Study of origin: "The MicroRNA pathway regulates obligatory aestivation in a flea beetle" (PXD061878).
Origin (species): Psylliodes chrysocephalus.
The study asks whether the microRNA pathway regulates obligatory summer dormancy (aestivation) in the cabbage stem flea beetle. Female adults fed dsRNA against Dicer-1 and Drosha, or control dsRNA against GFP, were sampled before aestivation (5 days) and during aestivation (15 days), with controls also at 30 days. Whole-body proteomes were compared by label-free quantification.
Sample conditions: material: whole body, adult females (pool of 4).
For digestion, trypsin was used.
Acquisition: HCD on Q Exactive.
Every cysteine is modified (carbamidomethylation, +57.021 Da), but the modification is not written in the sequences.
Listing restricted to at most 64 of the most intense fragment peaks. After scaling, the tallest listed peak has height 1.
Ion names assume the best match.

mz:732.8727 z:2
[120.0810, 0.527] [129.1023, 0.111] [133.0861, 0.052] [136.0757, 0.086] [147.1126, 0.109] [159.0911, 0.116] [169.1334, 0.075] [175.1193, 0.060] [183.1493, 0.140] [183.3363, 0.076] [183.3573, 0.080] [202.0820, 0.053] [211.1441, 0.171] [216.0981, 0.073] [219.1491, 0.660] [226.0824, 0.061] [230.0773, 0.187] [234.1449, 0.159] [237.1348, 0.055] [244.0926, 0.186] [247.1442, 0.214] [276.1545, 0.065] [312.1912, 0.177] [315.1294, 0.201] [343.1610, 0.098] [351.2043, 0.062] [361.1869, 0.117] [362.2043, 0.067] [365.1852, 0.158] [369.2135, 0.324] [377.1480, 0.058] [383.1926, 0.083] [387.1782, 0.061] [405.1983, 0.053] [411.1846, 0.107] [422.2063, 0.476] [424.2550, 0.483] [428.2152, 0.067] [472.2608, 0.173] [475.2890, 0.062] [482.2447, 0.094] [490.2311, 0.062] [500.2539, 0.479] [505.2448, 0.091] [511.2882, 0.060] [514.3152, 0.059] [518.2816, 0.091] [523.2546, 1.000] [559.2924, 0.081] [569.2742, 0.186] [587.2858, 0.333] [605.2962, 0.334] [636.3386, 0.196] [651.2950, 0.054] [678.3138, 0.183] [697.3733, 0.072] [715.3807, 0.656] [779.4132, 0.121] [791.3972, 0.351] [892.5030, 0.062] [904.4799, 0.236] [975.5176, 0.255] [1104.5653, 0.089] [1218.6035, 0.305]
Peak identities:
imm F: 120.08
y_1-H2O: 129.10
y_1: 147.11
a_2: 219.15
b_2: 247.14
y_2: 276.15
int NEA: 315.13
int VNE: 343.16
b_3: 361.19
y_3: 405.20
int NEAI: 428.22
b_4: 490.23
y_4: 518.28
y_5: 678.31
y_6: 791.40
y_7: 904.48
y_8: 975.52
y_9: 1104.57
y_10: 1218.60
Assignment: FVNEAILCLEEK [0.99]
Mods: only the fixed ones
Elemental formula: C65H105N15O21S
Precursor error: -1.5 ppm
Share of listed intensity explained: 33%
Precursor neutral mass: 1463.731 Da
Order not shown by the fragments: F1-V2